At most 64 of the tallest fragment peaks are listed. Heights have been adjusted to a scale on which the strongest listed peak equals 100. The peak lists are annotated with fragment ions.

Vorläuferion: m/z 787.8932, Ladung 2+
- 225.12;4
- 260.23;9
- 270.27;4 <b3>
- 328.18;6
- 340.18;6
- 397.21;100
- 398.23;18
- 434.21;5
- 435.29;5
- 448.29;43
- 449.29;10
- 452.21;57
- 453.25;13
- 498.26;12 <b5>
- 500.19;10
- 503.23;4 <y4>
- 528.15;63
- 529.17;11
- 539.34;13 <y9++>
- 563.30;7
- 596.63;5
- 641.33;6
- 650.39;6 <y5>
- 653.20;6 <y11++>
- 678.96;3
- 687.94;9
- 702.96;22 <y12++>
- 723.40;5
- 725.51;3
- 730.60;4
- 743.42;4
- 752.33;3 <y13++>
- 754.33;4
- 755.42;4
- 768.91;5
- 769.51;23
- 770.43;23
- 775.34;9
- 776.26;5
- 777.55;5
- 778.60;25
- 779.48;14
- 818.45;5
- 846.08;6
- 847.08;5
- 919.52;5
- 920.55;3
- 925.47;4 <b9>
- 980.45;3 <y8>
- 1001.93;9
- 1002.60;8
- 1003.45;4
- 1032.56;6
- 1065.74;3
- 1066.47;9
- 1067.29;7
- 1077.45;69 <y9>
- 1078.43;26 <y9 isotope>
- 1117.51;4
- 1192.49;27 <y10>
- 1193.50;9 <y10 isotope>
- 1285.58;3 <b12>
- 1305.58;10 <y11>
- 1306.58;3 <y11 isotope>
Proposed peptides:
#1 AVVLDPSNEFNVDR (high)
PTMs: none | Elemental formula: C68H107N19O24 | Theoretical neutral mass: 1573.7736 Da | Error: -1.1 ppm | Source protein: Cilia- and flagella-associated protein 206 (CGI_10027229, K1QHP8) | Residues: 39-52 | Organism: Magallana gigas | Observed mass: 1573.772 Da | Residues whose order the peaks leave open: S7-E9, N11-V12, D13-R14

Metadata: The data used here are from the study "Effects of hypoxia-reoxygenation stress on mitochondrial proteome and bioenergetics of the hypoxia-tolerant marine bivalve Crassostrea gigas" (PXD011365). The sample under study is from Magallana gigas. Sample conditions: material: gill mitochondria; extract: phosphoprotein-enriched mitochondrial proteins. Peptides were produced with trypsin as the protease. Fragment tolerance: 0.5 m/z.